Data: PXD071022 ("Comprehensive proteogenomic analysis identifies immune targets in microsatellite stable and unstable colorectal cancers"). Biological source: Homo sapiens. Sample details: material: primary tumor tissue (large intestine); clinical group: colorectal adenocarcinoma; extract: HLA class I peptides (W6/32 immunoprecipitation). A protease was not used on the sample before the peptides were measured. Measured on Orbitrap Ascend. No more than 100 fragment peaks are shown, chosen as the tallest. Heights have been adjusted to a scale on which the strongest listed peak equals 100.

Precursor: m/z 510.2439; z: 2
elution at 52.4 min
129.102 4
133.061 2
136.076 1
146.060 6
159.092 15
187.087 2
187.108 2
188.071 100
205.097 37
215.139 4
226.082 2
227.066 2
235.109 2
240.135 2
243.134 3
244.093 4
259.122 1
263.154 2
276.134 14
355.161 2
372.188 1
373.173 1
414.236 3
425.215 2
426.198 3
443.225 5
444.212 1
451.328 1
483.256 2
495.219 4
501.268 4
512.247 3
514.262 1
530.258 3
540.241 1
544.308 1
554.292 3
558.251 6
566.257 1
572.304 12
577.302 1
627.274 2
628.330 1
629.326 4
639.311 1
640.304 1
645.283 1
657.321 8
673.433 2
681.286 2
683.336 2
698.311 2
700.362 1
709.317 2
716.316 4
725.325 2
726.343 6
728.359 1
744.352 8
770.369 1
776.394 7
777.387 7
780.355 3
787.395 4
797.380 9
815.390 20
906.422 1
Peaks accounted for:
| m/z | ion |
|---|---|
| 159.092 | immonium W |
| 187.087 | y1-H2O |
| 187.108 | int(VS) |
| 205.097 | y1 |
| 226.082 | b2-H2O |
| 227.066 | b2-NH3 |
| 244.093 | b2 |
| 276.134 | y2 |
| 355.161 | b3-NH3 |
| 372.188 | b3 |
| 373.173 | int(ADVS) |
| 414.236 | int(KADV) |
| 425.215 | b4-H2O |
| 426.198 | b4-NH3 |
| 443.225 | b4 |
| 444.212 | y8-NH3 2+ |
| 530.258 | a5 |
| 540.241 | b5-H2O |
| 558.251 | b5 |
| 629.326 | a6 |
| 639.311 | b6-H2O |
| 657.321 | b6 |
| 726.343 | b7-H2O |
| 744.352 | b7 |
| 776.394 | y7 |
| 787.395 | a8 |
| 797.380 | b8-H2O |
| 815.390 | b8 |
Candidates, best first:
1. DQKADVSAW (confidence 99%)
Modified residues: none
Molecular formula: C44H66N12O16
Theoretical neutral mass: 1018.4720 Da
Error: +1.2 ppm
Share of listed intensity explained: 47%
Protein match: ATP-dependent RNA helicase DDX24 (DDX24, Q9GZR7)
Protein positions: 186-194
Taxon: Homo sapiens
Order taken from the database: D1-Q2